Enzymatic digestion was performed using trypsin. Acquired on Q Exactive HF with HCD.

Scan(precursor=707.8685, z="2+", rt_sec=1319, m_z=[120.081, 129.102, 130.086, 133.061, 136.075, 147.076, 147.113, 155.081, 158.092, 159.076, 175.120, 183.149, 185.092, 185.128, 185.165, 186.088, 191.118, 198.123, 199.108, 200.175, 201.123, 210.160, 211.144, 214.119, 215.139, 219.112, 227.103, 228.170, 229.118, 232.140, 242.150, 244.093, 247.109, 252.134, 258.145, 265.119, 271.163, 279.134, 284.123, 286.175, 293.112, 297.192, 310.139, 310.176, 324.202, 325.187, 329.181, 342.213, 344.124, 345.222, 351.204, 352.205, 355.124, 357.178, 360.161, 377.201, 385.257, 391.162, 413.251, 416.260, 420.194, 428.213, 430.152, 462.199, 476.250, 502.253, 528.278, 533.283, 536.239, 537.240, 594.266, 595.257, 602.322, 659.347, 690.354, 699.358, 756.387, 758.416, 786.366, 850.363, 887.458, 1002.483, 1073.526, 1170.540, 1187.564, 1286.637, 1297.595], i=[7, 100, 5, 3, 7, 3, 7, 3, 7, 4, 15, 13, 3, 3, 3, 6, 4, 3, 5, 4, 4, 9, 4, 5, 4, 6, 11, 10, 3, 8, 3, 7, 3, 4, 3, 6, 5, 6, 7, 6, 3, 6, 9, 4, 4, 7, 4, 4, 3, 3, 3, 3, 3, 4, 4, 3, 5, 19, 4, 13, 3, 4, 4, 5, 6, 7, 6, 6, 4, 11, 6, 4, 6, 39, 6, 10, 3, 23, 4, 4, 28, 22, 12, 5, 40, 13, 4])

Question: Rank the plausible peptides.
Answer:
1. KVNADEVGGEALGR [99%]

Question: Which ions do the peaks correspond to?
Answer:
175.120,y1
232.140,y2
345.222,y3
416.260,y4
602.322,y6
659.347,y7
758.416,y8
887.458,y9
1002.483,y10
1073.526,y11
1187.564,y12
1286.637,y13
228.170,b2
342.213,b3
413.251,b4
528.278,b5
756.387,b7
158.092,y1-NH3
1170.540,y12-NH3
210.160,b2-H2O
211.144,b2-NH3
324.202,b3-H2O
325.187,b3-NH3
200.175,a2
385.257,a4
699.358,precursor-NH3++
185.128,internal-AL
186.088,internal-NA
201.123,internal-EV-CO
214.119,internal-VN
229.118,internal-EV
242.150,internal-ALG
244.093,internal-GGE